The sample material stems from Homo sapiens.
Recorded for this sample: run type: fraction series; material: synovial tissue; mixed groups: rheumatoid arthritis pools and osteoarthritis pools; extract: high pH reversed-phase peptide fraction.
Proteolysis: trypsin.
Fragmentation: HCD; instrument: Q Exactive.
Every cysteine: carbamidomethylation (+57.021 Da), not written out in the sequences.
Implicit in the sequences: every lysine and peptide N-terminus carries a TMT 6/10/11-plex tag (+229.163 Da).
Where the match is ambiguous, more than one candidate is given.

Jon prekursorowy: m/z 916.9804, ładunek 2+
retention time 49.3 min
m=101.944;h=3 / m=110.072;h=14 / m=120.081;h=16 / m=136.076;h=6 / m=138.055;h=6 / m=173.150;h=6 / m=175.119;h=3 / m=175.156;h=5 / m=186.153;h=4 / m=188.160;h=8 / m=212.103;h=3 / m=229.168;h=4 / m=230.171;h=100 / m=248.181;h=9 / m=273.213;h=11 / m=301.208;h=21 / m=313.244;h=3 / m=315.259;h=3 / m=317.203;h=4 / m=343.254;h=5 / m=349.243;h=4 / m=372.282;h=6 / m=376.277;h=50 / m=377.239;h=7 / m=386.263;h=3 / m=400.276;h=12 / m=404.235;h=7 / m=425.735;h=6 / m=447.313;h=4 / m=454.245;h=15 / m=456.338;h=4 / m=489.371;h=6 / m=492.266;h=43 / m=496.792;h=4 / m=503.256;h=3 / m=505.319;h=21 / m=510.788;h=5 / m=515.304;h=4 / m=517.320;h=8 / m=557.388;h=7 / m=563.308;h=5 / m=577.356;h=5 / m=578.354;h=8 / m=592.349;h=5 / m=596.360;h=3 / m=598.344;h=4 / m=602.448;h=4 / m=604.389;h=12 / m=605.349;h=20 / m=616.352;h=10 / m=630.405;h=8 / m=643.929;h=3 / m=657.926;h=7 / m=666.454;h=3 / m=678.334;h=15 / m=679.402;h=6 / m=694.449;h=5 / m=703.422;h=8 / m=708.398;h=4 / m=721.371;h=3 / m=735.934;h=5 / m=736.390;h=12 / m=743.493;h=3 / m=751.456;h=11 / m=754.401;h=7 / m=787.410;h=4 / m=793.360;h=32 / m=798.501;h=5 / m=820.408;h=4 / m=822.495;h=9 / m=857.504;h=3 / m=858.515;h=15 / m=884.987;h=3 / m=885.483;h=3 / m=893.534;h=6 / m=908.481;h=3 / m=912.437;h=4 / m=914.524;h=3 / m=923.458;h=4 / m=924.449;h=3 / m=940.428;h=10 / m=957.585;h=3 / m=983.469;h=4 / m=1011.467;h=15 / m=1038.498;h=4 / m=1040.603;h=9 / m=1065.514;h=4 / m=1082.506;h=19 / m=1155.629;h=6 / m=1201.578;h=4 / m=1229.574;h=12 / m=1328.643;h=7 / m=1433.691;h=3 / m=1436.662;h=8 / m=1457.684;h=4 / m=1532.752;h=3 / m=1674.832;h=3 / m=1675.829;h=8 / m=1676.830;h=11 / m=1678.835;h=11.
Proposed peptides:
1. AVM[Dioxidation]DDFAAFVEK | probable
Monoisotopic mass: 1831.9432 Da
Explained intensity: 49%
Backbone bonds with an ion: 11 of 11
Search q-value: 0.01
From protein: Albumin (ALB, P02768)
Residues: 570-581
Residues the ladder does not order: none
Fragment ions: 376.277 y1, 505.319 y2, 604.389 y3, 751.456 y4, 822.495 y5, 893.534 y6, 1040.603 y7, 1155.629 y8, 1433.691 y10, 1532.752 y11, 301.208 b1, 400.276 b2, 563.308 b3, 678.334 b4, 793.360 b5, 940.428 b6, 1011.467 b7, 1082.506 b8, 1229.574 b9, 1328.643 b10, 1457.684 b11, 273.213 a1, 372.282 a2, 912.437 a6, 983.469 a7, 1201.578 a9, 120.081 Imm-F, 230.171 intact tag